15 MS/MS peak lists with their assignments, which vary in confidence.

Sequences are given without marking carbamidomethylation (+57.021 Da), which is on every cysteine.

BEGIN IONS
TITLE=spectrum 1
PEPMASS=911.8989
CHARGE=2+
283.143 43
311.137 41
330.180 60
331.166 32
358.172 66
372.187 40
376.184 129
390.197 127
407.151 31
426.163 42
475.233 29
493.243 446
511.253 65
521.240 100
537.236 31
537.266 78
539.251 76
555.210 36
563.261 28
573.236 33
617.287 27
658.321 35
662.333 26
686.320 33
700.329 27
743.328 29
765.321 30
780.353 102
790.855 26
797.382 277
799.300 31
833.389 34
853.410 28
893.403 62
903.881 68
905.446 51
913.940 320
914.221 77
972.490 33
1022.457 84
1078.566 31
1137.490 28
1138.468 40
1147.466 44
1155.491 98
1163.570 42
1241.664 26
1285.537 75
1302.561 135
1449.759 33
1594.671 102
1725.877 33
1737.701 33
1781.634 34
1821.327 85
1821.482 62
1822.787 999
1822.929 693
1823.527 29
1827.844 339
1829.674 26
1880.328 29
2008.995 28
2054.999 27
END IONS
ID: ID(-h2o)FYFDENPYFENK
Confidence: 55%
Other contenders: none
Assigned peaks: 330.180 a3; 358.172 b3; 372.187 y3-H2O; 390.197 y3; 426.163 int. YFD; 493.243 a4; 521.240 b4; 537.236 int. PYFE; 537.266 y4; 555.210 int. YFDE; 573.236 int. FYFD; 700.329 y5; 765.321 b6-H2O; 780.353 y6-NH3; 797.382 y6; 1022.457 y8-H2O; 1137.490 y9-H2O; 1138.468 y9-NH3; 1155.491 y9; 1285.537 y10-NH3; 1302.561 y10; 1594.671 y12-H2O; 1822.787 precursor

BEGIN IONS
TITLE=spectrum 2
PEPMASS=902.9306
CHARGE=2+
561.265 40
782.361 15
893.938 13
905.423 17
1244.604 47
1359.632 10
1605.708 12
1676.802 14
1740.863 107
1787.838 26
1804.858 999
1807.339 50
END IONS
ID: AGLGFDPEM(ox)QNRPTQK
Confidence: 90%
Other contenders: none
Assigned peaks: 561.265 b6; 782.361 y13++; 893.938 precursor-H2O++; 1244.604 y10; 1359.632 y11; 1676.802 y14; 1804.858 precursor

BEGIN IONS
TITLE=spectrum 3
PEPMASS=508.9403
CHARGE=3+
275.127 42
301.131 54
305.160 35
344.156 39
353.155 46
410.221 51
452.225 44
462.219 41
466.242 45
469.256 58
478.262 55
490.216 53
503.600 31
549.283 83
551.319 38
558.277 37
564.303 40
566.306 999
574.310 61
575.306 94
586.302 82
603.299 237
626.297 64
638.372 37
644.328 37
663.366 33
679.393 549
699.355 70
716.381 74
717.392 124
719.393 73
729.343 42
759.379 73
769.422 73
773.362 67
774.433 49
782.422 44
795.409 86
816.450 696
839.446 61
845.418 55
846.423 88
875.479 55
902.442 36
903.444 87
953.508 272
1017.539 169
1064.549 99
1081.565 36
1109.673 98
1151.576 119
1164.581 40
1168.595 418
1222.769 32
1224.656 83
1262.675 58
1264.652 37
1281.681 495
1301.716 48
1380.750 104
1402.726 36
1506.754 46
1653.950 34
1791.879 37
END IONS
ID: SGVLSQHHLPFFR
Confidence: 99%
Other contenders: none
Assigned peaks: 275.127 int. HH; 305.160 y2-NH3; 353.155 int. SQH; 452.225 y3-NH3; 466.242 int. LSQH; 469.256 y3; 490.216 int. SQHH; 549.283 y4-NH3; 566.306 y4; 679.393 y5; 719.393 y12++; 816.450 y6; 846.423 b8; 953.508 y7; 1064.549 y8-NH3; 1081.565 y8; 1151.576 y9-NH3; 1168.595 y9; 1264.652 y10-NH3; 1281.681 y10; 1380.750 y11

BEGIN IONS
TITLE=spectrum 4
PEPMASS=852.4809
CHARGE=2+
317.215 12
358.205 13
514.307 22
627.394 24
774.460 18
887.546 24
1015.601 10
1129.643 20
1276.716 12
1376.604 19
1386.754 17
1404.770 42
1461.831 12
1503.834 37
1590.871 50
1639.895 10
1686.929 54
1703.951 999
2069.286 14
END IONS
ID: ISVQFNQLFLRPNK
Confidence: 99%
Other contenders: none
Assigned peaks: 358.205 y3; 514.307 y4; 627.394 y5; 774.460 y6; 887.546 y7; 1015.601 y8; 1129.643 y9; 1276.716 y10; 1404.770 y11; 1503.834 y12; 1590.871 y13; 1703.951 precursor

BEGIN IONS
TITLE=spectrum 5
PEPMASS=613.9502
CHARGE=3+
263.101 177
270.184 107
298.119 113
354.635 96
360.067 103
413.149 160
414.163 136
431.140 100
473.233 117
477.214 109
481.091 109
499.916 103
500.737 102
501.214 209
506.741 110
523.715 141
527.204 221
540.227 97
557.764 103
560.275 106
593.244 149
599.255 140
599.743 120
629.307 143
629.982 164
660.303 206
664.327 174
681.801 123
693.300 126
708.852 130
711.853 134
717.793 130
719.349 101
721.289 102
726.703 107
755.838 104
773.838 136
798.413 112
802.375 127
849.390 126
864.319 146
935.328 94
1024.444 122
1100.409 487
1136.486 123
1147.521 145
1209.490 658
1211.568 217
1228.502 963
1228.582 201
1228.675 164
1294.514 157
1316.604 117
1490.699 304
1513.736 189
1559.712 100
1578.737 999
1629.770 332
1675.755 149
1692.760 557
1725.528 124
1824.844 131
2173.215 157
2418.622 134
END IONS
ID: FDSYAHFGIHEEM(ox)LK
Confidence: 55%
Other contenders: none
Assigned peaks: 263.101 b2; 560.275 y9++; 664.327 y11++; 721.289 b6; 802.375 y6; 1490.699 y12; 1513.736 y13-CH4SO; 1559.712 y13-H2O; 1692.760 y14

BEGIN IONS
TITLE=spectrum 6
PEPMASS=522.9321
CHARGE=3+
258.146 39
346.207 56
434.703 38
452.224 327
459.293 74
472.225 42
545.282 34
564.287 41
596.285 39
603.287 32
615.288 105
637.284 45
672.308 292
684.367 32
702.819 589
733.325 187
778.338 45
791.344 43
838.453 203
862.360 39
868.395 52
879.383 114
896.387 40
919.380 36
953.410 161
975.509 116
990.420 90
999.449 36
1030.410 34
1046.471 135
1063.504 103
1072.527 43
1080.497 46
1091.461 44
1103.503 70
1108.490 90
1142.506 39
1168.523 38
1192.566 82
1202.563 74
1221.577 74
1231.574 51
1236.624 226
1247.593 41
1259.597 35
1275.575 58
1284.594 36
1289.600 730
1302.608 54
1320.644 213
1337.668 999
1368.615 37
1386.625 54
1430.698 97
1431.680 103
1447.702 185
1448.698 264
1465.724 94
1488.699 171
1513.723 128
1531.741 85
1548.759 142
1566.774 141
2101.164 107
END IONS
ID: TQTFNHHNQLAQK
Confidence: 99%
Other contenders: none
Assigned peaks: 258.146 y2-NH3; 346.207 y3; 459.293 y4; 545.282 y9++; 684.367 y6-NH3; 838.453 y7; 975.509 y8; 1072.527 y9-NH3; 1080.497 a9; 1091.461 b9-NH3; 1108.490 b9; 1221.577 b10; 1236.624 y10; 1275.575 b11-NH3; 1320.644 y11-NH3; 1337.668 y11; 1447.702 y12-H2O; 1448.698 y12-NH3; 1465.724 y12; 1566.774 precursor

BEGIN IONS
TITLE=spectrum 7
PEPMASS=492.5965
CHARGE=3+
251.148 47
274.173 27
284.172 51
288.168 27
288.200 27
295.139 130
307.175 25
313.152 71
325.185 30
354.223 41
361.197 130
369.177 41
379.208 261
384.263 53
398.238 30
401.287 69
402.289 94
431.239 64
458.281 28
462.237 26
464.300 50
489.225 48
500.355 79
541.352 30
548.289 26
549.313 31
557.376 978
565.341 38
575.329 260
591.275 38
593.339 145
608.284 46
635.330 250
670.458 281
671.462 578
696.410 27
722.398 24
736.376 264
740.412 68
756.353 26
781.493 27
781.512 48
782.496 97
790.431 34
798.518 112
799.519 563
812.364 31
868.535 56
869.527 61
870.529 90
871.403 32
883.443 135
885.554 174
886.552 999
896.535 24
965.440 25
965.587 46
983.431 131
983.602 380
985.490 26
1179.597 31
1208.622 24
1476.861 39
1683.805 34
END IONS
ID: HLQLTFTGFFHK
Confidence: 99%
Other contenders: none
Assigned peaks: 251.148 b2; 284.172 y2; 288.168 b5-H2O++; 361.197 b3-H2O; 379.208 b3; 431.239 y3; 489.225 int. GFFH; 565.341 a5; 575.329 b5-H2O; 593.339 b5; 635.330 y5; 722.398 b6-H2O; 736.376 y6; 740.412 b6; 883.443 y7

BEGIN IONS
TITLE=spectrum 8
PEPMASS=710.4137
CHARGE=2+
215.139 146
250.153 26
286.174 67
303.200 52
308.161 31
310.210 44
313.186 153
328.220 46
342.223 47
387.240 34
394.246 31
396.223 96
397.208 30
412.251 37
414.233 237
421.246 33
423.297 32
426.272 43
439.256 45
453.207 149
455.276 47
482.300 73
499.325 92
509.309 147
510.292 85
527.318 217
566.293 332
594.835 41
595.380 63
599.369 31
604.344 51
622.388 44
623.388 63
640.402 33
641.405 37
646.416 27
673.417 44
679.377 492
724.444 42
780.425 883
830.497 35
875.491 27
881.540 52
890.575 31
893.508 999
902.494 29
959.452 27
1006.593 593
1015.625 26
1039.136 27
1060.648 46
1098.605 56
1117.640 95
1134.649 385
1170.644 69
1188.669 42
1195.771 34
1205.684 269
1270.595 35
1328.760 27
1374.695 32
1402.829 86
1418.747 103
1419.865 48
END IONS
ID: TLAQLLTLLYDR
Confidence: 99%
Other contenders: none
Assigned peaks: 215.139 b2; 286.174 b3; 310.210 int. LLT-H2O; 313.186 int. LAQ; 328.220 int. LLT; 396.223 b4-H2O; 397.208 b4-NH3; 414.233 b4; 426.272 int. LAQL; 453.207 y3; 499.325 a5; 509.309 b5-H2O; 510.292 b5-NH3; 527.318 b5; 566.293 y4; 594.835 y10-NH3++; 622.388 b6-H2O; 640.402 b6; 679.377 y5; 780.425 y6; 875.491 y7-H2O; 893.508 y7; 1006.593 y8; 1134.649 y9; 1188.669 y10-NH3; 1205.684 y10

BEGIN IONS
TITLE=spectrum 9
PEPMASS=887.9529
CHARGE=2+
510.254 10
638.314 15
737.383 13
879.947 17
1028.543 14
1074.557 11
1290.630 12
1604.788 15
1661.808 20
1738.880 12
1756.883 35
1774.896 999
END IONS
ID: IGSQVSEHSIVQDFTK
Confidence: 90%
Other contenders: none
Assigned peaks: 510.254 y4; 638.314 y5; 737.383 y6; 1074.557 y9; 1290.630 y11; 1604.788 y14; 1661.808 y15; 1774.896 precursor

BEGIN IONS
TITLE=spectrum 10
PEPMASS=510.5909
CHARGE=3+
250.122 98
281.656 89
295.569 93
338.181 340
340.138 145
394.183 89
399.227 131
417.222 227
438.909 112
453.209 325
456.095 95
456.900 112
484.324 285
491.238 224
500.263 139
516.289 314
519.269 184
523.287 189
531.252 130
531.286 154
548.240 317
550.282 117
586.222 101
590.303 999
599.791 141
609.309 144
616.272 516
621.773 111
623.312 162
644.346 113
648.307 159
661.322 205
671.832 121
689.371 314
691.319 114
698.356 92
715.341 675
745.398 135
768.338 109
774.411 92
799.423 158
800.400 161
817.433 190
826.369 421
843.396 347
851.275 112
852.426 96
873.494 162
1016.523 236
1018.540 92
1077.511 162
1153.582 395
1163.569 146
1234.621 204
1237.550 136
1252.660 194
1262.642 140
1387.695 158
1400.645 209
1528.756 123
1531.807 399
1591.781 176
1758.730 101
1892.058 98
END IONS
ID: unknown

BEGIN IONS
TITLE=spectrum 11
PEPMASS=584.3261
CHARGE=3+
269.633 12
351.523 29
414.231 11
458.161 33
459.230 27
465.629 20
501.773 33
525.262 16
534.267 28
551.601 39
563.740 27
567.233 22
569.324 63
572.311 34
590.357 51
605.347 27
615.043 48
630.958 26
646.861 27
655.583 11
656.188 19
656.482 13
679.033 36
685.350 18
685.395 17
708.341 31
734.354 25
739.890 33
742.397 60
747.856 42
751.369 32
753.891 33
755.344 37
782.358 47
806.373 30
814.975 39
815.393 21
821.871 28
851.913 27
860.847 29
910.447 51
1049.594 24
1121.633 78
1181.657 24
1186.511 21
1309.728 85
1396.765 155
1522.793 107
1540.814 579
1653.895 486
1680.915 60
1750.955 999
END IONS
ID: PLGSSTAAPQRPIATQR
Confidence: 99%
Other contenders: none
Assigned peaks: 414.231 int. IATQ; 525.262 b6-H2O; 569.324 y10++; 646.861 y12-NH3++; 685.350 b8; 685.395 y6; 742.397 y14++; 910.447 b10; 1309.728 y12; 1396.765 y13; 1522.793 y15-H2O; 1540.814 y15; 1653.895 y16; 1750.955 precursor

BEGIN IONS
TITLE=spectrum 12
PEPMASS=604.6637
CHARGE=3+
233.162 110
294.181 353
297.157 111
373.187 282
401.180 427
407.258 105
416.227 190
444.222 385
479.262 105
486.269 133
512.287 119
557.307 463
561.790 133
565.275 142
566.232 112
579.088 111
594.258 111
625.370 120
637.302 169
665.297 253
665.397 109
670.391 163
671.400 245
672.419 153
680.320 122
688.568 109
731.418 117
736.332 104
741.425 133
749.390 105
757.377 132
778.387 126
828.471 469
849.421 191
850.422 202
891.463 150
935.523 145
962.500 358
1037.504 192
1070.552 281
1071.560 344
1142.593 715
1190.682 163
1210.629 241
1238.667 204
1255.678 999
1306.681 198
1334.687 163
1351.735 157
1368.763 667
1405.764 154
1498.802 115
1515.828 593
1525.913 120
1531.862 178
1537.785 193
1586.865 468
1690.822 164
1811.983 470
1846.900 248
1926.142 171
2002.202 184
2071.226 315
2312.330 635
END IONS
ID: AT(-h2o)AAFILANEHNVALFK
Confidence: 85%
Other contenders: none
Assigned peaks: 294.181 y2; 297.157 b4; 373.187 int. T(-h2o)AAF; 416.227 a5; 444.222 b5; 479.262 y8++; 557.307 b6; 670.391 b7; 741.425 b8; 828.471 y7; 1071.560 y9; 1142.593 y10; 1255.678 y11; 1306.681 a13; 1334.687 b13; 1351.735 y12-NH3; 1368.763 y12; 1498.802 y13-NH3; 1515.828 y13; 1586.865 y14; 1811.983 precursor

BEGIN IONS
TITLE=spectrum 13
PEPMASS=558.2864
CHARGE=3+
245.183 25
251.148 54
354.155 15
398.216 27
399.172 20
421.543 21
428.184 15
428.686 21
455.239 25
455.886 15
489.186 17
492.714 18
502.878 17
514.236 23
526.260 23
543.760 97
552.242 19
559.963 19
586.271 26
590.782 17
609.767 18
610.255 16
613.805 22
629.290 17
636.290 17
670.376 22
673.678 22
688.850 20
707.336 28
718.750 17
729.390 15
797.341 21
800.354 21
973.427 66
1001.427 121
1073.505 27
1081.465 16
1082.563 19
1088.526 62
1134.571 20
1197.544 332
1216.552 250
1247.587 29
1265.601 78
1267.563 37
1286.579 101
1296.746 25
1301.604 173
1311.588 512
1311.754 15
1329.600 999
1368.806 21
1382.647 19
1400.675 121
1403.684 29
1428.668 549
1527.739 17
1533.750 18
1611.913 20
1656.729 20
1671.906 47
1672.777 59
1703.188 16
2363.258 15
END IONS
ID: IHFDM(ox)HGFLTNVIL
Confidence: 55%
Other contenders: none
Assigned peaks: 245.183 y2; 251.148 b2; 398.216 b3; 399.172 b6++; 455.239 int. HGFL; 489.186 int. M(ox)HGF; 797.341 b6; 973.427 a8; 1001.427 b8; 1197.544 b10-H2O; 1265.601 b11-CH4SO; 1301.604 a11; 1311.588 b11-H2O; 1329.600 b11; 1400.675 a12; 1428.668 b12

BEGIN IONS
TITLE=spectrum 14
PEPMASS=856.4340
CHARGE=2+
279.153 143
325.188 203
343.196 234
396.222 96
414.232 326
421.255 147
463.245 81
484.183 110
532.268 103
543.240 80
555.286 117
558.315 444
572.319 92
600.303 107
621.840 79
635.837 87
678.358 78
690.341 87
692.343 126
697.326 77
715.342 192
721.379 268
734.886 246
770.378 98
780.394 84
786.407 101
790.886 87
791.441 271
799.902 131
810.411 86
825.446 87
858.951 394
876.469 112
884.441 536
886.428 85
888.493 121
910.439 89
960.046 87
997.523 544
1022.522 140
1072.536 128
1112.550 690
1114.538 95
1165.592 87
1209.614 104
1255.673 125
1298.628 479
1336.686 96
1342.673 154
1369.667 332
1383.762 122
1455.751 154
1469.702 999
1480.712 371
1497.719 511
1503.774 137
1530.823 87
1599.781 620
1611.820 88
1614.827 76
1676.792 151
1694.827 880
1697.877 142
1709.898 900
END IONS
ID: LTQAWDLYYHVFR
Confidence: 99%
Other contenders: none
Assigned peaks: 325.188 b3-H2O; 343.196 b3; 396.222 b4-H2O; 414.232 b4; 421.255 y3; 558.315 y4; 697.326 b6-H2O; 715.342 b6; 721.379 y5; 790.886 y12-H2O++; 810.411 b7-H2O; 884.441 y6; 997.523 y7; 1112.550 y8; 1298.628 y9; 1369.667 y10; 1480.712 y11-NH3; 1497.719 y11

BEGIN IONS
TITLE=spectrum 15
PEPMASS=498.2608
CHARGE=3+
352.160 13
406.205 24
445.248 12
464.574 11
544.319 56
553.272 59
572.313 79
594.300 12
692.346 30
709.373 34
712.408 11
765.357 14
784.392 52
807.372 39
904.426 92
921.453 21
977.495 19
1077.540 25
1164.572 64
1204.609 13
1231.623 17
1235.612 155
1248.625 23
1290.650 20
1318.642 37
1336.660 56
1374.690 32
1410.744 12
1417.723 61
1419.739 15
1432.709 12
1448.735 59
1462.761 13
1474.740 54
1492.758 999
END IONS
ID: RTASLTSAASIDGSR
Confidence: 55%
Other contenders: none
Assigned peaks: 1077.540 y11; 1164.572 y12; 1231.623 b13; 1235.612 y13; 1290.650 a14; 1318.642 b14; 1336.660 y14; 1492.758 precursor

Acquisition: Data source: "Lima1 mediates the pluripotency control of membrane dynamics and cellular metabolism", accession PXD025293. This sample is of Mus musculus origin. Proteins were cut into peptides with trypsin. The measurements were made on timsTOF Pro. Processing: isotope clusters collapsed and converted to charge 1; other peaks left as measured.